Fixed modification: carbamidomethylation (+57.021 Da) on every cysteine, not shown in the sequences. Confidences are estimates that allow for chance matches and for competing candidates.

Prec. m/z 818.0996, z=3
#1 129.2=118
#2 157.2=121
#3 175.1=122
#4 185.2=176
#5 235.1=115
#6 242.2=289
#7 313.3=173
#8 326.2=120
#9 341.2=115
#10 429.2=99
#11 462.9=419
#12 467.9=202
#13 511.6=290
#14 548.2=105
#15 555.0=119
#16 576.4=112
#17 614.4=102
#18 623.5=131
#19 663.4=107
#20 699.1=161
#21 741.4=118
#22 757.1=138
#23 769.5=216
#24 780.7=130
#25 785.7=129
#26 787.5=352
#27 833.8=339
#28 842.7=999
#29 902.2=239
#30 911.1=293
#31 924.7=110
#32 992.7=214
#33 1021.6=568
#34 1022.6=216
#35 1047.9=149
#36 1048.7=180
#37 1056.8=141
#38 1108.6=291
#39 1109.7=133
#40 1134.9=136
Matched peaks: y1 at 175.1, y7 at 787.5, y8 at 924.7, y8 2+ at 462.9, y9 at 1021.6, y9 2+ at 511.6, y10 at 1108.6, y10 2+ at 555.0, y11 2+ at 623.5, y15 2+ at 842.7, y16 2+ at 911.1, y17 2+ at 992.7, y18 2+ at 1056.8, y20 2+ at 1134.9, y21 3+ at 780.7, b2 at 185.2, b3 at 242.2, b4 at 341.2, b7 at 769.5, b15 2+ at 833.8, y16-H2O 2+ at 902.2, a4 at 313.3, a7 at 741.4, a2 or y1-H2O at 157.2, b6-H2O or y11-H2O 2+ at 614.4, y9 isotope at 1022.6, y10 isotope at 1109.7
Suggested sequence: LAGVQYHPEVLHSPHGQQVLSR [99%]
Mods: none
Theoretical neutral mass: 2451.2771 Da
Mass error: -0.1 ppm
Explained intensity: 79%
Bond coverage: 13 of 21
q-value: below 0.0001
From protein: GMP synthase [glutamine-hydrolyzing] (guaA, A0QSV0)
Location: 165-186
Organism: Mycolicibacterium smegmatis
Stretches of unproven order: P8-L11, G16-S21

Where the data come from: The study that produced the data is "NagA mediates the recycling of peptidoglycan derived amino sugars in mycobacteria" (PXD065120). The sample was obtained from Mycolicibacterium smegmatis. Sample details: material: whole cells; medium: Middlebrook 7H9; time: mid-exponential phase (OD600 0.8); genotype: wild type. Digestion of the proteins employed trypsin. Acquisition instrument: Orbitrap Fusion. Fragment masses are of low resolution, good to about 0.5 m/z.